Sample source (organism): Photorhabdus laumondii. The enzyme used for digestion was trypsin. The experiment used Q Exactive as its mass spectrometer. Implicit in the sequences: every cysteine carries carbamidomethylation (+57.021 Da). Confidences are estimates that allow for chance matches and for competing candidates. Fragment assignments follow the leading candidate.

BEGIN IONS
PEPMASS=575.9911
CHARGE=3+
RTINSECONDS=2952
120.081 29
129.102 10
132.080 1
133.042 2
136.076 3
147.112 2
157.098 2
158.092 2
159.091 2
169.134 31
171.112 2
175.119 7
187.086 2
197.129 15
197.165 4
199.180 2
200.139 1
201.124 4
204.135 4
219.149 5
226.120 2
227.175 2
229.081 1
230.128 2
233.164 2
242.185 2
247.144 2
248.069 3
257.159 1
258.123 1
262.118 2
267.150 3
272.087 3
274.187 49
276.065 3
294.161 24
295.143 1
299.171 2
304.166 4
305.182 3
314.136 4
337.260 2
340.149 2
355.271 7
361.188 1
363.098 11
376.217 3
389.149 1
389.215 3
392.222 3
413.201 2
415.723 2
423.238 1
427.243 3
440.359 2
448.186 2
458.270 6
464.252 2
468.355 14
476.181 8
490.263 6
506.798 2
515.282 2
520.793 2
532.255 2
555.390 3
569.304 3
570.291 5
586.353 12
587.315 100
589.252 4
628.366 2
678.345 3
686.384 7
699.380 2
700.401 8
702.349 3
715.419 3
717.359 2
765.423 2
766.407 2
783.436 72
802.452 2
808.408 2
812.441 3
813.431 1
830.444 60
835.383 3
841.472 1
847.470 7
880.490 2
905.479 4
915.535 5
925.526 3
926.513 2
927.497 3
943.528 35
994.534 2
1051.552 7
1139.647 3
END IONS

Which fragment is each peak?
175.119 -> y1; 274.187 -> y2; 389.215 -> y3; 490.263 -> y4; 587.315 -> y5; 294.161 -> y5^2; 686.384 -> y6; 783.436 -> y7; 392.222 -> y7^2; 242.185 -> b2; 355.271 -> b3; 468.355 -> b4; 555.390 -> b5; 715.419 -> b6; 830.444 -> b7; 415.723 -> b7^2; 943.528 -> b8; 520.793 -> b9^2; 1139.647 -> b10; 158.092 -> y1-NH3; 257.159 -> y2-NH3; 569.304 -> y5-H2O; 570.291 -> y5-NH3; 765.423 -> y7-H2O; 766.407 -> y7-NH3; 337.260 -> b3-H2O; 169.134 -> b3-H2O^2; 812.441 -> b7-H2O; 925.526 -> b8-H2O; 440.359 -> a4; 802.452 -> a7; 915.535 -> a8; 197.129 -> PV internal; 199.180 -> LL-CO internal; 201.124 -> IS internal; 227.175 -> LL internal; 248.069 -> SC internal; 276.065 -> CD internal; 314.136 -> PTD internal; 363.098 -> SCD internal; 389.149 -> CDI internal; 413.201 -> VPTD internal; 476.181 -> ISCD internal; 133.042 -> imm(C(cam)); 813.431 -> b7-H2O isotope

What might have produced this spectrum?
KLLISCDIPVPTDVR [99%]
Probable co-eluting peptide: VGFFNPIATGK (2+, m/z 575.82): 147.112 -> y1; 157.098 -> b2; 204.135 -> y2; 304.166 -> b3; 305.182 -> y3; 376.217 -> y4; 586.353 -> y6; 700.401 -> y7; 847.470 -> y8; 994.534 -> y9; 1051.552 -> y10